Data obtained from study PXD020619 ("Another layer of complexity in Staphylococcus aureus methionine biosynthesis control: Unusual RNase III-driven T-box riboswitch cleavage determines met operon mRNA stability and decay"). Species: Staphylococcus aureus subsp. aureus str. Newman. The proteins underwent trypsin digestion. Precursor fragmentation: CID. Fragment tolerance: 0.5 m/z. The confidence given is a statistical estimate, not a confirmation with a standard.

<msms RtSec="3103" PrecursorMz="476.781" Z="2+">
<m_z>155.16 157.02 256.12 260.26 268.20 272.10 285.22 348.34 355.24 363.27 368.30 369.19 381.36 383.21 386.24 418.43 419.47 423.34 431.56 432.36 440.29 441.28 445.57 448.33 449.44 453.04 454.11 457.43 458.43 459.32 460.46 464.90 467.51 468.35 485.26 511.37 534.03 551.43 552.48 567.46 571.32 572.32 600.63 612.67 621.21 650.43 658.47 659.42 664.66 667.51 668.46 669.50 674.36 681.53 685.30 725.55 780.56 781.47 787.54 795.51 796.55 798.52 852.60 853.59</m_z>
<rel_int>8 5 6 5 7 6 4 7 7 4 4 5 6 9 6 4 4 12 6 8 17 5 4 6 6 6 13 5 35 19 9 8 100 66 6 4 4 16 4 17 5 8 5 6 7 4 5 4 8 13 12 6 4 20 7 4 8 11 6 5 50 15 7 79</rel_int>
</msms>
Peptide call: VGDNVSLIK[Label:13C(6)15N(2)] (confident)
Mods: a heavy SILAC label on K9 | Molecular formula: C35[13C]6H73N9[15N]2O14 | Bonds covered: 8 of 8 | Organism: Staphylococcus aureus | Precursor neutral mass: 951.547 Da | Residues whose order the peaks leave open: none
Fragment annotation: 467.51 = prec-18(2+), 853.59 = y(8), 796.55 = y(7), 681.53 = y(6), 567.46 = y(5), 798.52 = b(8), 781.47 = b(8)-17, 780.56 = b(8)-18, 572.32 = b(6), 155.16 = y(1), 268.20 = y(2), 272.10 = b(3), 386.24 = b(4), 485.26 = b(5), 381.36 = y(3), 369.19 = b(4)-17, 368.30 = b(4)-18